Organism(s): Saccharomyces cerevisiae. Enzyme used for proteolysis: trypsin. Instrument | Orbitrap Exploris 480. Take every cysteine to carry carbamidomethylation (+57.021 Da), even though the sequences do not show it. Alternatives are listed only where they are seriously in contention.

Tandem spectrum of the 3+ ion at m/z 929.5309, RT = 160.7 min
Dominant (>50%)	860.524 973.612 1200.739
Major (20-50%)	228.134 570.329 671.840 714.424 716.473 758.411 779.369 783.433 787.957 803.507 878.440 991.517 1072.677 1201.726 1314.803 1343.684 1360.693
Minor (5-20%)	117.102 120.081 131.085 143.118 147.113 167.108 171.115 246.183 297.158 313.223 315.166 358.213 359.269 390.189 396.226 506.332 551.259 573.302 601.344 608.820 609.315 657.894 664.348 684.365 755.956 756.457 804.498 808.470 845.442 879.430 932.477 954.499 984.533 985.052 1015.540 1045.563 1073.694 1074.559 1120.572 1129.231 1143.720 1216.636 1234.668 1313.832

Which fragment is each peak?
120.081 -> imm(F), 143.118 -> GI-CO internal, 147.113 -> y1, 171.115 -> GI internal, 228.134 -> b2, 246.183 -> y2, 297.158 -> b3-H2O, 315.166 -> b3, 358.213 -> PLF internal, 359.269 -> y3, 396.226 -> b4-H2O, 506.332 -> y4, 570.329 -> b6, 684.365 -> b7, 716.473 -> y6, 783.433 -> b8, 803.507 -> y7, 860.524 -> y8, 973.612 -> y9, 1072.677 -> y10, 1074.559 -> b11, 1143.720 -> y11, 1200.739 -> y12, 1216.636 -> b13, 1313.832 -> y13, 1343.684 -> b15-NH3, 1360.693 -> b15

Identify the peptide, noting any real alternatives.
VQSVGVNVFSGAASGIIGAVIGSPLFLVK
Assignment confidence: near certain

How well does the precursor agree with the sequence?
The calculated m/z is 929.5320, so the error is -1.2 ppm.

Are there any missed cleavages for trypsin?
It has none.

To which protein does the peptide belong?
Mitochondrial oxaloacetate transport protein (OAC1, P32332), residues 125 to 153.